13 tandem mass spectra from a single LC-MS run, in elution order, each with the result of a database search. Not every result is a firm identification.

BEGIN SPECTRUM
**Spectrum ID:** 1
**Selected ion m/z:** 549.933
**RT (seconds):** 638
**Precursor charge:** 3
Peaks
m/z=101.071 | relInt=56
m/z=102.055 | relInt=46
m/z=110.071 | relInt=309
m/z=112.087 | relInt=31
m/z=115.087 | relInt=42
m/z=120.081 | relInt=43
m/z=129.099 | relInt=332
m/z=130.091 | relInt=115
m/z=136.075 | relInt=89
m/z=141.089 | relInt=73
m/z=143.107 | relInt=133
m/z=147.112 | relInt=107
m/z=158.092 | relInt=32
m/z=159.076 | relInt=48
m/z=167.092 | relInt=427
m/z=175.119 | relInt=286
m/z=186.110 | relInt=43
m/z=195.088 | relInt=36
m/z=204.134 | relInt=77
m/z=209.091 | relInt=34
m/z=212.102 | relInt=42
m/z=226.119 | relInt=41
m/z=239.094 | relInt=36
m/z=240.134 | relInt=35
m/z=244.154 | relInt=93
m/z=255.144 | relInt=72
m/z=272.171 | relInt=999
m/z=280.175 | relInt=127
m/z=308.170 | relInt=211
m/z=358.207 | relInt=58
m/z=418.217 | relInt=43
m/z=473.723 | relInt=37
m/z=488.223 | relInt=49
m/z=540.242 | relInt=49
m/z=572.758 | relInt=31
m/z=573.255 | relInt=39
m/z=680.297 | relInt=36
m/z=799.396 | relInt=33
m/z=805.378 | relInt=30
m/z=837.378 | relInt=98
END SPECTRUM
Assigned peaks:
ion	m/z
y1	175.119
y2	272.171
b1	195.088
b2	308.170
b7	837.378
y1-NH3	158.092
y2-NH3	255.144
b3-H2O	418.217
b10-H2O++	572.758
b10-NH3++	573.255
b12-NH3++	680.297
a1	167.092
a2	280.175
int(TG)	159.076
Q immonium	101.071
E immonium	102.055
H immonium	110.071
R-NH3 immonium	112.087
Match: [Carbamidomethyl]-HLQTGENHTSVDPR, 0.20; or H[Carbamidomethyl]LQTGENHTSVDPR, 0.15
The fragments leave the site open.

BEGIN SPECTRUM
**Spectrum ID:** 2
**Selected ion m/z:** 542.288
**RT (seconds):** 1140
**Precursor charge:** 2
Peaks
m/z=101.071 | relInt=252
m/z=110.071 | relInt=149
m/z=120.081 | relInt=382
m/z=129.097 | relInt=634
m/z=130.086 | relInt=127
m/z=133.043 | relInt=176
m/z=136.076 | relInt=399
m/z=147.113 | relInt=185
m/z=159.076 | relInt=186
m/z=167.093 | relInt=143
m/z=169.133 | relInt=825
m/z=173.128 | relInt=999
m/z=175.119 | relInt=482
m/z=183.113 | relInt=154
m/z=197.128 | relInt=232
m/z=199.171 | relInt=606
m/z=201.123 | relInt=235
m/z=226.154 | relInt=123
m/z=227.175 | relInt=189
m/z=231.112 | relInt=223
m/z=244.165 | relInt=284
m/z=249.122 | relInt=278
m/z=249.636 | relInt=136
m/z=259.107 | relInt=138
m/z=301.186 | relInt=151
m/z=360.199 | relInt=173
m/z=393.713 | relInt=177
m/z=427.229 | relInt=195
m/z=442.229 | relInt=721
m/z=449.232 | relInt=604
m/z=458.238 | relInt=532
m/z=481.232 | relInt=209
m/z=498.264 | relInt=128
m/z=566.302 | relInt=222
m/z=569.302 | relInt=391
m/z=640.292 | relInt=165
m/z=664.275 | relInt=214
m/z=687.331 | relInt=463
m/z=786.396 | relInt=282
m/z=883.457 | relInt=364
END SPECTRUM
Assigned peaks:
ion	m/z
y1	147.113
y2	244.165
y5	687.331
y6	786.396
y7	883.457
y7++	442.229
b2	201.123
y1-NH3	130.086
y2-H2O	226.154
b2-H2O	183.113
a2	173.128
int(PVE[Carbamidomethyl]EQ)	640.292
Q immonium	101.071
Match: SLPVE[Carbamidomethyl]EQPK, 0.35; or SLPVEE[Carbamidomethyl]QPK, 0.35
The fragments leave the site open.

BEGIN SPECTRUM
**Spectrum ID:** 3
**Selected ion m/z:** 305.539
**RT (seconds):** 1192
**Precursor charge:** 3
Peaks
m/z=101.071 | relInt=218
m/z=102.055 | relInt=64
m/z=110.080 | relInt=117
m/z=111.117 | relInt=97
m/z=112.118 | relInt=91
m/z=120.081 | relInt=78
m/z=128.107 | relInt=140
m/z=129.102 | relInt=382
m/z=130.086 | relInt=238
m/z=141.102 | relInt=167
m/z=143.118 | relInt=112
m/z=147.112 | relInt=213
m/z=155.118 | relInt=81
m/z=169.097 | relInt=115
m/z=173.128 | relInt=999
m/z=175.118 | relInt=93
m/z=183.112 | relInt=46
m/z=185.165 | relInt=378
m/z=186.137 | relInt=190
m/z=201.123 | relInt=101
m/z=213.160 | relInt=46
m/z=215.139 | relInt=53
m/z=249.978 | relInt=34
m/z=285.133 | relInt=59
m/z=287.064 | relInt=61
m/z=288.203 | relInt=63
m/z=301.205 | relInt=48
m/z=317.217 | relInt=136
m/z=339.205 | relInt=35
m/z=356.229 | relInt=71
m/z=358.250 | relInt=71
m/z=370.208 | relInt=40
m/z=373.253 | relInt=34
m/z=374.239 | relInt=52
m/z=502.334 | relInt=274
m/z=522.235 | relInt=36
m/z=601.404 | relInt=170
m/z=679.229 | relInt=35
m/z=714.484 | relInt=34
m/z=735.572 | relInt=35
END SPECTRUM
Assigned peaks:
ion	m/z
y1	147.112
y3	317.217
y4	502.334
y5	601.404
y5++	301.205
y6	714.484
b2	201.123
y1-H2O	129.102
y1-NH3	130.086
b2-H2O	183.112
a2	173.128
int(VL-CO)	185.165
int(VL)	213.160
int(K[Carbamidomethyl]GL)	356.229
Match: TVLVK[Carbamidomethyl]GLK, 0.35

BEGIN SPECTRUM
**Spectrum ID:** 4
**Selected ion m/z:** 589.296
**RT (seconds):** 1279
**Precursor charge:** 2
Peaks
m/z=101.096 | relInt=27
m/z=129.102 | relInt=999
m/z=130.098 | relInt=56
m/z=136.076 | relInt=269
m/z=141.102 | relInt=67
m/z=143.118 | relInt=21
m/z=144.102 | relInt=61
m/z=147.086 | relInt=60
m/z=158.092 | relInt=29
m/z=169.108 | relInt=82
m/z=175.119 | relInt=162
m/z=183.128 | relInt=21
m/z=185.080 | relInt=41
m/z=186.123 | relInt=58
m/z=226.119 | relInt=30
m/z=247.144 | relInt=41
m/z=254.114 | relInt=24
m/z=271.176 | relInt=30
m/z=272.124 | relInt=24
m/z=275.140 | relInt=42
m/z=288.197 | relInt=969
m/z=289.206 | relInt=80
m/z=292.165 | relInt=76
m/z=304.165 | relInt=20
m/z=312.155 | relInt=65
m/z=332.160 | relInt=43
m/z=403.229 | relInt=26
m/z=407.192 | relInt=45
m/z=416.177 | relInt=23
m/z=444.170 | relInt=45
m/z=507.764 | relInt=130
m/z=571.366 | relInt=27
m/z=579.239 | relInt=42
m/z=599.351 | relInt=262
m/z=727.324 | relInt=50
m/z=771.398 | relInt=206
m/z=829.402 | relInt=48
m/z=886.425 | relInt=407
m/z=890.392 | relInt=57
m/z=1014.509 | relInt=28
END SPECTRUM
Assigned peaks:
ion	m/z
y1	175.119
y3	403.229
y5	599.351
y6	771.398
y7	886.425
y8++	507.764
b2	292.165
b3	407.192
b4	579.239
b7	890.392
y1-NH3	158.092
y2-NH3	271.176
b2-NH3	275.140
int(PVD)	312.155
int(KDD[Carbamidomethyl])	416.177
Y immonium	136.076
Match: YKDD[Carbamidomethyl]PVDLR, 0.75

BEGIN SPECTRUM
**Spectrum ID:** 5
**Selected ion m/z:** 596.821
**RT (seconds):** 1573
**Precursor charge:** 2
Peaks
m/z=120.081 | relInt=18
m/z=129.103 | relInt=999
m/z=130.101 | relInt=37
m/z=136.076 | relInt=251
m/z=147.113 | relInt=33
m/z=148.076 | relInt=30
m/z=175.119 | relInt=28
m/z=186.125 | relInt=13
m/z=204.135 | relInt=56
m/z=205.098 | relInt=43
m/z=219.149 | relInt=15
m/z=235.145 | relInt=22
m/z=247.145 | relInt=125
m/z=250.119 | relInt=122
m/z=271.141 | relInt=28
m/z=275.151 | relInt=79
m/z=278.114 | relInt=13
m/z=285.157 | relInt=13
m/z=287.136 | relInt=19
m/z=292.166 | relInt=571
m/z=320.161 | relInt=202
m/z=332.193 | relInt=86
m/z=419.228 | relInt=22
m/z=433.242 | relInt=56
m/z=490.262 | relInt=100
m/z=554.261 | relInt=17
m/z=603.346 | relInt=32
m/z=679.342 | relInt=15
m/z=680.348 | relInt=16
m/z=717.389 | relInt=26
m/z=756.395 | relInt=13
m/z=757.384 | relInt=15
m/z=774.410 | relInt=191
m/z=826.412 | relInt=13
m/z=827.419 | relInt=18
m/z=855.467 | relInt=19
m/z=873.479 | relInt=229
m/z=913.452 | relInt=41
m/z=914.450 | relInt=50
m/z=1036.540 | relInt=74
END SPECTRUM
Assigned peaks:
ion	m/z
y1	147.113
y2	204.135
y4	332.193
y5	433.242
y6	490.262
y7	603.346
y8	717.389
y9	774.410
y10	873.479
y11	1036.540
b2	320.161
b3	419.228
y2-H2O	186.125
y9-H2O	756.395
y9-NH3	757.384
y10-H2O	855.467
a1	129.103
a2	292.166
int(VGN)	271.141
int(GNL)	285.157
int(GTGA)	287.136
Y immonium	136.076
Match: [Carbamidomethyl]-VYVGNLGTGAGK, 0.85
Formula: C52H85N15O17; Share of listed intensity explained: 81%; Protein's organism: Homo sapiens; Residues whose order the peaks leave open: G9-A10

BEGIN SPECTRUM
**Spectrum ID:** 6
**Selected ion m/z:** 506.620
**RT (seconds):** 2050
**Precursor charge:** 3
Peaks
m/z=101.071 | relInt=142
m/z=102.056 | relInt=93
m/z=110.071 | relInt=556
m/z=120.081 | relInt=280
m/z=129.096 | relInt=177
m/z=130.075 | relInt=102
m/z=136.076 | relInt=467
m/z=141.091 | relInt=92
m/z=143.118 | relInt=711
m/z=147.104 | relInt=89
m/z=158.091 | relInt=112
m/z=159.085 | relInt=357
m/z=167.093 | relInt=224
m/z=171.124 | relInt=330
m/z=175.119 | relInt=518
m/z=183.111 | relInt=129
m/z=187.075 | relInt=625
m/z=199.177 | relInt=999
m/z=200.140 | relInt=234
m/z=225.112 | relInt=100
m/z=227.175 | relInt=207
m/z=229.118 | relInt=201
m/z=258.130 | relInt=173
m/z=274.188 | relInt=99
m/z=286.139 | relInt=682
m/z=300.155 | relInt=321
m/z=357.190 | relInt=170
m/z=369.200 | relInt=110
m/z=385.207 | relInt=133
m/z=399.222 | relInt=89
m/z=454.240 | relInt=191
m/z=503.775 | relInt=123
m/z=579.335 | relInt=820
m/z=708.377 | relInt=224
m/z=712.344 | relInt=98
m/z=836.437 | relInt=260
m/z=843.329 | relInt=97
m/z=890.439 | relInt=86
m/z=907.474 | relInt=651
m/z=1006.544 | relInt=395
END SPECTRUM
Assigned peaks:
ion	m/z
y1	175.119
y2	369.200
y4	579.335
y5	708.377
y6	836.437
y7	907.474
y7++	454.240
y8	1006.544
y8++	503.775
b2	227.175
y1-NH3	158.091
y7-NH3	890.439
a2	199.177
int(LD)	229.118
int(DAV)	286.139
int(LDA)	300.155
int(DAVV)	385.207
int(LDAV)	399.222
Q immonium	101.071
E immonium	102.056
H immonium	110.071
Match: ILDAVVAQEPLH[Carbamidomethyl]R, 0.90
Formula: C67H112N20O20; Share of listed intensity explained: 60%; Protein's organism: Homo sapiens; Residues whose order the peaks leave open: D3-V5, P10-L11

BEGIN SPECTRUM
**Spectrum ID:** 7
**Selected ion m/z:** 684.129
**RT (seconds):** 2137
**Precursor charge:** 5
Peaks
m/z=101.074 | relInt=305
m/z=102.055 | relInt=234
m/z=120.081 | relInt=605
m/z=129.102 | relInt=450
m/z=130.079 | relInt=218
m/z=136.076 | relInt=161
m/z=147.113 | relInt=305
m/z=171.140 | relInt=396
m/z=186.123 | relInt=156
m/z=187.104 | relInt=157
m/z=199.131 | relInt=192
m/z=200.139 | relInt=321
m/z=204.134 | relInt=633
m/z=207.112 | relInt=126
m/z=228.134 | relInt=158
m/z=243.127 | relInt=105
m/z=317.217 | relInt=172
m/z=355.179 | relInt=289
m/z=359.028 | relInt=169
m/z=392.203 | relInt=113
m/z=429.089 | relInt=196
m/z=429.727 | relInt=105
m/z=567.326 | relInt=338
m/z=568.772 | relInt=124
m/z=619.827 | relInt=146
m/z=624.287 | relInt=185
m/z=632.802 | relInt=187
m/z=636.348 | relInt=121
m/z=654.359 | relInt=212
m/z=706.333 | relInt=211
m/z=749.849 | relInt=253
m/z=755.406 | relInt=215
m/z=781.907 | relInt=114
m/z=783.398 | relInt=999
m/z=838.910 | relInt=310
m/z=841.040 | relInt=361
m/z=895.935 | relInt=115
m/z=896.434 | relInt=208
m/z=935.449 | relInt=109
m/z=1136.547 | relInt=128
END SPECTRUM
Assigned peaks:
ion	m/z
y1	147.113
y2	204.134
y3	317.217
y7++	429.727
y9	1136.547
y9++	568.772
y10++	632.802
y11++	706.333
y12++	749.849
y21+++	841.040
b5	567.326
b6	654.359
b7	783.398
b7++	392.203
b11++	619.827
b15++	838.910
b16++	895.935
y1-H2O	129.102
y2-H2O	186.123
y2-NH3	187.104
y10-NH3++	624.287
b6-H2O	636.348
a7	755.406
E immonium	102.055
F immonium	120.081
Y immonium	136.076
b16++ iso1	896.434
Match: VVRPDSELGERPPEDNQSFQYDH[Carbamidomethyl]EAFLGK, 0.60; or VVRPDSELGERPPEDNQSFQYDHE[Carbamidomethyl]AFLGK, 0.10
The fragments leave the site open.

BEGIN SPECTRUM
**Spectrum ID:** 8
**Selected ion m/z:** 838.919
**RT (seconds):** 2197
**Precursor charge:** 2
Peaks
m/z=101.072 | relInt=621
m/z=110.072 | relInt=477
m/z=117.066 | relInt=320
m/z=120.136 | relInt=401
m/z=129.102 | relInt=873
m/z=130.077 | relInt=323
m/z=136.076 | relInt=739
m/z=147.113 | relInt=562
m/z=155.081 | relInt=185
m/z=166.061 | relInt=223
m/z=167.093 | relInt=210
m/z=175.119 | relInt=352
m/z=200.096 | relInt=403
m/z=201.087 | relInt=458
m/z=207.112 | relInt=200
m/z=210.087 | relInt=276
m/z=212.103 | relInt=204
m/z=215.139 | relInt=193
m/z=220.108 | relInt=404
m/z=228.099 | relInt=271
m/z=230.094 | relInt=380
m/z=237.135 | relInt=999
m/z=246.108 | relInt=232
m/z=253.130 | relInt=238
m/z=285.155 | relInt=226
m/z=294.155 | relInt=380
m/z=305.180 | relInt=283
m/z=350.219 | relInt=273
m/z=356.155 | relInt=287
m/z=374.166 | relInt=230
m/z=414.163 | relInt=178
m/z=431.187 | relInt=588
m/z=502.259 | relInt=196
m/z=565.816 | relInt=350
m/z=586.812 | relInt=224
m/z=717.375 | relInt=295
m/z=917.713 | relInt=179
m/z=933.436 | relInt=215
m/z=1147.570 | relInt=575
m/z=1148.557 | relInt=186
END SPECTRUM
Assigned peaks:
ion	m/z
y1	147.113
y6	717.375
y10	1147.570
b2	246.108
b3	374.166
b4	431.187
y1-H2O	129.102
b2-H2O	228.099
b3-H2O	356.155
b4-NH3	414.163
a1	117.066
int(QGV)	285.155
Q immonium	101.072
Match: [Carbamidomethyl]-STQGVTLTDLQEAEK, 0.70

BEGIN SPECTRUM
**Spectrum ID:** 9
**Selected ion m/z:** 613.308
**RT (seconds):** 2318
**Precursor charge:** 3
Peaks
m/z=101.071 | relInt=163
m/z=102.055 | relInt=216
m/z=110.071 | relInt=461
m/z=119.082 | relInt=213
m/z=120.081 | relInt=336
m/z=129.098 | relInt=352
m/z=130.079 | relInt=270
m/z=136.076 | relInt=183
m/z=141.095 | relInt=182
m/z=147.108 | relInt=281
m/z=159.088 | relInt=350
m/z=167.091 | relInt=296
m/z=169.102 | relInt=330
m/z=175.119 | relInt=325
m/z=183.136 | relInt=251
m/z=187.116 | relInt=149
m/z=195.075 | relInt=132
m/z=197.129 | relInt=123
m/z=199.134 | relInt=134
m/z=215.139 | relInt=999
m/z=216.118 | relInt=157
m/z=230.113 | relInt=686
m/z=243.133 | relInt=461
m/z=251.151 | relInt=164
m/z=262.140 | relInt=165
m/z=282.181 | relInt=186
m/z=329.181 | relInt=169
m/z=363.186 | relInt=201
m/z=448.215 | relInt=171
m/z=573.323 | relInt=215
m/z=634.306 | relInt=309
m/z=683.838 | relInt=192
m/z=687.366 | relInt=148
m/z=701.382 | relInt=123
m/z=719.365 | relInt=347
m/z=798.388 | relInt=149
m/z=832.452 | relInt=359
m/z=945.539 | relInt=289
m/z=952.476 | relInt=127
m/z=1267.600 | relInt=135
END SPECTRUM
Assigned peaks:
ion	m/z
y2	262.140
y3	363.186
y5	573.323
y6	687.366
y8	952.476
y10	1267.600
y10++	634.306
y11++	683.838
y13++	798.388
b2	243.133
a2	215.139
int(TQV)	329.181
Q immonium	101.071
E immonium	102.055
H immonium	110.071
Match: LETQVWEAH[Carbamidomethyl]NPLTDK, 0.70

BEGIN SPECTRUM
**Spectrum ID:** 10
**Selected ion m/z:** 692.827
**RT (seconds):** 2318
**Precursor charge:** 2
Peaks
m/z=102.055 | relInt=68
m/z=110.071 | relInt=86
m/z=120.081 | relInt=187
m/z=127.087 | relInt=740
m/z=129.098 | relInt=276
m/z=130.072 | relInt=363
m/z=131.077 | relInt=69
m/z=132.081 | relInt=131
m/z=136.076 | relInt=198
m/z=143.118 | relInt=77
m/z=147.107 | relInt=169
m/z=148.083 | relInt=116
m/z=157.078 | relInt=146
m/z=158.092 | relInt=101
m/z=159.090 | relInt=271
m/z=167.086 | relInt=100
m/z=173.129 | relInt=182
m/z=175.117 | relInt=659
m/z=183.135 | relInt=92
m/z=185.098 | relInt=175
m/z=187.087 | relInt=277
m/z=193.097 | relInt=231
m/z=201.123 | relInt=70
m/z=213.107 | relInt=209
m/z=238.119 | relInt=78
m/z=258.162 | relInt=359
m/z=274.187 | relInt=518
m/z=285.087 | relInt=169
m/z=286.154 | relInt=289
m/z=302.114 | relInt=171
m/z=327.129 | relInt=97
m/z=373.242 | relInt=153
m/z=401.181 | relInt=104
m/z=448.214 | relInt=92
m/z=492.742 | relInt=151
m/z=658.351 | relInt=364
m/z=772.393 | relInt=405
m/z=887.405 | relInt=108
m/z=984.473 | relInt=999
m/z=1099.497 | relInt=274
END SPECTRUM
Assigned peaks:
ion	m/z
y1	175.117
y3	448.214
y5	658.351
y6	772.393
y8	984.473
y8++	492.742
y9	1099.497
b2	286.154
b3	401.181
y1-NH3	158.092
a2	258.162
int(WD)	302.114
int(PDN)	327.129
W immonium	159.090
Match: VWDPDNPLTD[Carbamidomethyl]R, 0.75

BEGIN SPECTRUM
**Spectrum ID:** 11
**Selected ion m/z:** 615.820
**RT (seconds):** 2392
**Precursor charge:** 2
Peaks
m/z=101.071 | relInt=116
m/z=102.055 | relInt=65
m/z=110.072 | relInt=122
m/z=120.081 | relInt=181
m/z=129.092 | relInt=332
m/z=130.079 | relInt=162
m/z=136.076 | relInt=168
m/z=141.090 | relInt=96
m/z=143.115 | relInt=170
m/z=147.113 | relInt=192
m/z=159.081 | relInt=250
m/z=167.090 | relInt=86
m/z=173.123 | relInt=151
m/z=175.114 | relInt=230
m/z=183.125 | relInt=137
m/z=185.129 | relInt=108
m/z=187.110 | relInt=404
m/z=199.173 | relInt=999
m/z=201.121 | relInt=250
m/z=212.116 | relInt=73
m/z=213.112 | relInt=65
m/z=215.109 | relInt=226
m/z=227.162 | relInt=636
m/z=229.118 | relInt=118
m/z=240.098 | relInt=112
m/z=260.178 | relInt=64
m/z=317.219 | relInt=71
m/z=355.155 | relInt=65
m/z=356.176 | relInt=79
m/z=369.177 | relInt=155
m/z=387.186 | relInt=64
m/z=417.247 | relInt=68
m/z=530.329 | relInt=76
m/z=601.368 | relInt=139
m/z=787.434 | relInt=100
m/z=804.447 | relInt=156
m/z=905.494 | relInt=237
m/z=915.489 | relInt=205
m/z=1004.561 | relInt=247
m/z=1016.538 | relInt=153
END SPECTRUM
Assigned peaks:
ion	m/z
y3	417.247
y4	530.329
y5	601.368
y6	787.434
y8	915.489
y9	1016.538
a2	187.110
E immonium	102.055
Match: DVTGAE[Carbamidomethyl]ALLER, 0.75

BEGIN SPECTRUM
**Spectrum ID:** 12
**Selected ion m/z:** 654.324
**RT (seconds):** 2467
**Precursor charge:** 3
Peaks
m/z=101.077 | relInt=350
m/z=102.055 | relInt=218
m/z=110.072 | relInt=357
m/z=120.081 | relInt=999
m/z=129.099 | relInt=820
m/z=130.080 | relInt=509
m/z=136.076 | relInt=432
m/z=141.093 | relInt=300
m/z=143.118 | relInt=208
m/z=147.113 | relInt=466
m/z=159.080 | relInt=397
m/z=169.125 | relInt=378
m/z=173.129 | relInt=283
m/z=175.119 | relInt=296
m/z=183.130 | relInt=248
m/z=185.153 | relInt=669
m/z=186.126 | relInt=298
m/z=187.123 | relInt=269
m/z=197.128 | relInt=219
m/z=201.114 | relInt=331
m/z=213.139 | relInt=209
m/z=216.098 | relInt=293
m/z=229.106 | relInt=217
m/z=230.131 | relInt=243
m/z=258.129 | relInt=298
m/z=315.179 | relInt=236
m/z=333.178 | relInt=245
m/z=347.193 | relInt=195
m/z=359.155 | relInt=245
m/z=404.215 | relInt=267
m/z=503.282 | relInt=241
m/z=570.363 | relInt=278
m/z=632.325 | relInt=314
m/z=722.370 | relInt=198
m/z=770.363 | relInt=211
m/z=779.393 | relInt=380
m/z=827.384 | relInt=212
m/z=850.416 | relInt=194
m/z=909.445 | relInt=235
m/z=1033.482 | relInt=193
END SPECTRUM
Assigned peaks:
ion	m/z
y1	147.113
y2	333.178
y3	404.215
y4	503.282
y5	632.325
y6	779.393
b3	359.155
b7	770.363
E immonium	102.055
F immonium	120.081
Match: KDDPVTNLNNAFEVAE[Carbamidomethyl]K, 0.90
Formula: C84H133N23O31; Share of listed intensity explained: 28%; Protein's organism: Homo sapiens; Residues whose order the peaks leave open: K1-D3, P4-N7, L8-A11

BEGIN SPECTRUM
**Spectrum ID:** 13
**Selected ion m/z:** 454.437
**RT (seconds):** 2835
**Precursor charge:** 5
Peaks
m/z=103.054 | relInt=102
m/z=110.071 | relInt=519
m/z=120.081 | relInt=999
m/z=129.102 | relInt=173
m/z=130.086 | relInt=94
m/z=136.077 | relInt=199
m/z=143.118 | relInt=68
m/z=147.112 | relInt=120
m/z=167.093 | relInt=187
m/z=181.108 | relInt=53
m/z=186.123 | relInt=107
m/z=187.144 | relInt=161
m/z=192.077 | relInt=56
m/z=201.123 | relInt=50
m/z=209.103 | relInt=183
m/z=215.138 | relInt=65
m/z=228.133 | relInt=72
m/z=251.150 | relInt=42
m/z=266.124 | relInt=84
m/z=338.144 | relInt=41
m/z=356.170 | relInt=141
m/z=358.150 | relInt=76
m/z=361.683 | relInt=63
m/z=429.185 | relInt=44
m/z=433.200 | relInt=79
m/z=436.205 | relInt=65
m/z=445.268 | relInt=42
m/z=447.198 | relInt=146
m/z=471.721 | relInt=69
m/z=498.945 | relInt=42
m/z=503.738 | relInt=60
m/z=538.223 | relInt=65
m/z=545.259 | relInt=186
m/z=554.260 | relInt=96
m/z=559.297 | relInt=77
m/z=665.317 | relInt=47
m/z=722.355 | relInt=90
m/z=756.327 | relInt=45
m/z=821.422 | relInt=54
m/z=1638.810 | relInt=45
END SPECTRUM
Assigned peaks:
ion	m/z
y1	147.112
y4	559.297
y5	722.355
y5++	361.683
y6	821.422
b3	356.170
b7	756.327
b8++	447.198
b9++	503.738
b10++	554.260
y1-H2O	129.102
y1-NH3	130.086
b10-H2O++	545.259
int(AH-CO)	181.108
int(LT-CO)	187.144
int(AH)	209.103
int(LT)	215.138
int(LN)	228.133
int(HI)	251.150
int(H[Carbamidomethyl]A)	266.124
int(YH[Carbamidomethyl])	358.150
int(YH[Carbamidomethyl]A)	429.185
H immonium	110.071
F immonium	120.081
Y immonium	136.077
Match: FAHIDGDHLTLLNVYH[Carbamidomethyl]AFK, 0.70

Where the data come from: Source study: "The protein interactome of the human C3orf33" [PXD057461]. The biological material was derived from Homo sapiens. The sample: strain: U2OS; material: cells; genotype: stable expression of 3xFlag-tagged C3orf33; treatment: anti-Flag affinity purification; medium: DMEM high glucose with 10% FBS; extract: anti-Flag bead eluate (3xFlag peptide competition). Cleavage enzyme: trypsin. Which instrument? Q Exactive.